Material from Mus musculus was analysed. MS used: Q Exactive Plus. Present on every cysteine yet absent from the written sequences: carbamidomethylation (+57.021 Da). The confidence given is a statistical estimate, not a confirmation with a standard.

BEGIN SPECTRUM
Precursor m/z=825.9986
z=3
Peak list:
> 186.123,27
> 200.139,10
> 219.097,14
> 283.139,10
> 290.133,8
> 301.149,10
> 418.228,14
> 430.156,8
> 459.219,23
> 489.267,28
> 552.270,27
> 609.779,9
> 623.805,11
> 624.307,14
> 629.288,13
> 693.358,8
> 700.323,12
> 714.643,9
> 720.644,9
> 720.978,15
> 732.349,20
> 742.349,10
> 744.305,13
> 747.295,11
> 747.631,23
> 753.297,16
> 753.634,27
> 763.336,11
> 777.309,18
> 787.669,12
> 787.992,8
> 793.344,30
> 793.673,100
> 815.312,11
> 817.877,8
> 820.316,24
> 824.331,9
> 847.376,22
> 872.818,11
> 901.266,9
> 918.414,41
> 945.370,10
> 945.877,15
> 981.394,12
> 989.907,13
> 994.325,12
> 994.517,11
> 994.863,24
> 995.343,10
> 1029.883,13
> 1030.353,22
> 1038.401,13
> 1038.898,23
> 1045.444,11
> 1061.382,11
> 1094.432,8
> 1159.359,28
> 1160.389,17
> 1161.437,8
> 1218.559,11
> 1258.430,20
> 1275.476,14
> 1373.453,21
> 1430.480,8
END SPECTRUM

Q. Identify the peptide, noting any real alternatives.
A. KGTGDCS[Phospho]DEEVDGKADGADAKAAE (probable) / KGT[Phospho]GDCSDEEVDGKADGADAKAAE (outside chance)
Same sequence; the site is what is uncertain.

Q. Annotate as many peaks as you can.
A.
* 918.414 = y(10)+
* 793.344 = prec-H3PO4+++
* 1159.359 = b(10)+
* 489.267 = y(5)+
* 186.123 = b(2)+
* 552.270 = y(12)++
* 820.316 = prec-NH3+++
* 459.219 = b(5)+
* 847.376 = y(9)+
* 1373.453 = b(12)+
* 1258.430 = b(11)+
* 732.349 = y(8)+
* 945.877 = b(19)-H3PO4++ 13C
* 1275.476 = b(12)-H3PO4+
* 219.097 = y(2)+
* 418.228 = y(4)+
* 1029.883 = b(20)++
* 815.312 = b(15)++
* 1218.559 = y(13)+
* 1061.382 = b(10)-H3PO4+
* 872.818 = b(16)++
* 200.139 = KA internal
* 945.370 = b(19)-H3PO4++
* 301.149 = DGK internal
* 609.779 = y(13)++
* 901.266 = b(8)+
* 290.133 = y(3)+
* 1430.480 = b(13)+